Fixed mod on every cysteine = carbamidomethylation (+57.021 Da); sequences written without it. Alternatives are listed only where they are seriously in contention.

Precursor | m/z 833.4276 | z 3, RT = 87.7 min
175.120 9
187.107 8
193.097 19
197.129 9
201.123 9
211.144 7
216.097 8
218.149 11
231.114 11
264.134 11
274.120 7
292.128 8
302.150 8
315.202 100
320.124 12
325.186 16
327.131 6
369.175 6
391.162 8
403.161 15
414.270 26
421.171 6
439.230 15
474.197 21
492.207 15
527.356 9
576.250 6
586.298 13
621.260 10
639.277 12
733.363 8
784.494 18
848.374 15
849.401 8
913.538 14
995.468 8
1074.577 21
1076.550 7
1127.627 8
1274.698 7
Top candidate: GDFTAFPVQNFFDVEGTVIVPAK [99%]
PTMs: none; Precursor error: +3.2 ppm; Cleavages seen: 12 of 22; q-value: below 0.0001; Source protein: Uncharacterized protein (PHATRDRAFT_38175, B7G554); Organism: Phaeodactylum tricornutum; Measured neutral mass: 2497.261 Da; Stretches of unproven order: G1-F3, P7-F11, D13-V14, G16-V18, A22-K23
Fragment annotation: 218.149: y2, 315.202: y3, 414.270: y4, 527.356: y5, 784.494: y8, 913.538: y9, 1127.627: y11, 1274.698: y12, 320.124: b3, 421.171: b4, 492.207: b5, 639.277: b6, 201.123: y2-NH3, 403.161: b4-H2O, 474.197: b5-H2O, 621.260: b6-H2O, 292.128: a3, 197.129: internal PV, 325.186: internal PVQ, 439.230: internal PVQN, 586.298: internal PVQNF, 733.363: internal PVQNFF

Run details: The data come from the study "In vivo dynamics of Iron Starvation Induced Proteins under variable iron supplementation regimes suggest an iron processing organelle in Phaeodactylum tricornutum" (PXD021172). Sample source (organism): Phaeodactylum tricornutum. Conditions of this sample: material: cells. The proteins had been digested by trypsin. Instrument | Q Exactive Plus.